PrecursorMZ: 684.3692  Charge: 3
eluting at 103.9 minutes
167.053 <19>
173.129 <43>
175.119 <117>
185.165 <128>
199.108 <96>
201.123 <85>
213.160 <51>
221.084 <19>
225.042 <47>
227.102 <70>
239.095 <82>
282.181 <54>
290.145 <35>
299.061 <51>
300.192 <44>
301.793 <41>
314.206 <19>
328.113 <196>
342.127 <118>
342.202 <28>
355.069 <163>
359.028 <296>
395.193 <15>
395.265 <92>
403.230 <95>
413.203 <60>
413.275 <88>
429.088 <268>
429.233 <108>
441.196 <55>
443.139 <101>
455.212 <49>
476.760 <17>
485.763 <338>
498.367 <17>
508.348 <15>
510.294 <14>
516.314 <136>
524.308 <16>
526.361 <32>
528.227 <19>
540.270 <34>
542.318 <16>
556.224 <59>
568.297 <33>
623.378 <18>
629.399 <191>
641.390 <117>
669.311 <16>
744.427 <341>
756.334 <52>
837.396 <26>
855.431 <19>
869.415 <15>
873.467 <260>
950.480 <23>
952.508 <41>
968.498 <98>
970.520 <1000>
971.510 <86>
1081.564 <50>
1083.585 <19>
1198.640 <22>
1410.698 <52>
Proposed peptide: VISLLDPDDIPEDLLIDR [99%]
PTMs: none
Intensity explained: 76%
Bond coverage: 15 of 17
Precursor neutral mass: 2050.086 Da
Peak identities: [(175.119, "y1"), (290.145, "y2"), (403.230, "y3"), (516.314, "y4"), (629.399, "y5"), (744.427, "y6"), (873.467, "y7"), (970.520, "y8"), (485.763, "y8^2+"), (1198.640, "y10"), (1410.698, "y12"), (213.160, "b2"), (300.192, "b3"), (413.275, "b4"), (526.361, "b5"), (641.390, "b6"), (968.498, "b9"), (1081.564, "b10"), (952.508, "y8-H2O"), (476.760, "y8-H2O^2+"), (282.181, "b3-H2O"), (395.265, "b4-H2O"), (508.348, "b5-H2O"), (623.378, "b6-H2O"), (950.480, "b9-H2O"), (185.165, "a2"), (498.367, "a5"), (173.129, "int. IS-CO"), (199.108, "int. PE-CO"), (201.123, "int. IS"), (227.102, "int. PE"), (314.206, "int. ISL"), (328.113, "int. DPD"), (342.127, "int. PED"), (342.202, "int. LLD"), (429.233, "int. SLLD"), (441.196, "int. LDPD"), (443.139, "int. DPDD"), (455.212, "int. DIPE"), (568.297, "int. PEDLL")]

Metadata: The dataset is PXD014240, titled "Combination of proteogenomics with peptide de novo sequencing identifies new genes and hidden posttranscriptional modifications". The specimen is from Sordaria macrospora. Sample conditions: strain: R19027 (wild type); genotype: wild type; genome: PRJNA391581; material: mycelium; time: 7 days; medium: BMM liquid medium; method: trypsin digestion, pH 8. The proteins had been digested by trypsin.